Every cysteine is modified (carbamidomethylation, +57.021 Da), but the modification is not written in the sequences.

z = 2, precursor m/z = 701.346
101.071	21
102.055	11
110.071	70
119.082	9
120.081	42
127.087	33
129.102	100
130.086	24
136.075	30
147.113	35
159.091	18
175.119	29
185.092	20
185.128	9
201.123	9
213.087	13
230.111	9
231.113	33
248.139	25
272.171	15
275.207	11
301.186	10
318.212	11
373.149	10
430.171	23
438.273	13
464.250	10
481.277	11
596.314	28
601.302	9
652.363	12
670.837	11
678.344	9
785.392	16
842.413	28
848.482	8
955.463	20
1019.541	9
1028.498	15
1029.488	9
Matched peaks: 147.113 (y1); 318.212 (y2); 481.277 (y3); 129.102 (y1-H2O); 130.086 (y1-NH3); 301.186 (y2-NH3); 464.250 (y3-NH3); 678.344 (y5-NH3); 373.149 (b3-NH3); 430.171 (b4-NH3); 101.071 (a1); 248.139 (a2); 120.081 (imm F); 136.075 (imm Y)
ID: QFNGM[Oxidation]IDVYK[Carbamyl]K (40%)
Precursor neutral mass: 1400.677 Da

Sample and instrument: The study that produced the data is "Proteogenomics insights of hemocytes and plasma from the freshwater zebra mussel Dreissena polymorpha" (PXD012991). This sample is of Dreissena polymorpha origin. Enzyme: trypsin. The experiment used Q Exactive as its mass spectrometer.